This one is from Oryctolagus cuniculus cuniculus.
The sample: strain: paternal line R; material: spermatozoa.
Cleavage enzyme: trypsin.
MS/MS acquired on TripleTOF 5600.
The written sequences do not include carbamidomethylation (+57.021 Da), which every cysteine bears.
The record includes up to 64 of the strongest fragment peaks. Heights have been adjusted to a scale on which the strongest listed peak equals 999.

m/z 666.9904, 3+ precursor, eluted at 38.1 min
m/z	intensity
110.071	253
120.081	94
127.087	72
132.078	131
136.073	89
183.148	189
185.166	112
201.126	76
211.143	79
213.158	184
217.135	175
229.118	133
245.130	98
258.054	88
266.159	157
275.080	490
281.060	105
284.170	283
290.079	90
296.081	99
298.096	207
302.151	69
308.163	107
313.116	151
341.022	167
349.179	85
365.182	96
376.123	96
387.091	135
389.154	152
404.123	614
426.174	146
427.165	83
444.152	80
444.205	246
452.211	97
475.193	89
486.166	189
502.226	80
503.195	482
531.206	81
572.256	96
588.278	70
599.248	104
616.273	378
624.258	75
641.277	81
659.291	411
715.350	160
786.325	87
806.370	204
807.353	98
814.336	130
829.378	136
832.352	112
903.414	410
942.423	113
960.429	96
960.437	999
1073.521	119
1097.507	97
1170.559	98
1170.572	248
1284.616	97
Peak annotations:
  284.170 y2 +HK
  444.205 y3 +C
  572.256 y4 +Q
  659.291 y5 +S
  806.370 y6 +F
  903.414 y7 +P
  452.211 y7^2
  960.437 y8 +G
  1073.521 y9 +L
  1170.572 y10 +P
  1284.616 y11 +N
  275.080 b2 +NC
  404.123 b3 +E
  503.195 b4 +V
  616.273 b5 +L
  715.350 b6 +V
  829.378 b7 +N
  641.277 y5-18
  942.423 y8-18
  258.054 b2-17
  387.091 b3-17
  486.166 b4-17
  599.248 b5-17
  376.123 a3
  588.278 a5
  183.148 int(PL-28)
  185.166 int(VL-28)
  211.143 int(PL)
  213.158 int(VL)
  217.135 int(PF-28)
  229.118 int(EV)
  245.130 int(PF)
  290.079 int(CE)
  298.096 int(CH)
  302.151 int(GPF)
  110.071 imm(H)
  120.081 imm(F)
Top hit: NCEVLVNPLGPFSQCHK
Posterior probability: 99%
Formula: C86H135N25O26S2
Precursor mass error: +2.1 ppm
Intensity explained: 74%
Source protein: Zonadhesin (ZAN, P57999)
Neutral mass: 1997.949 Da
Order not fixed by the main ion series: N1-C2, H16-K17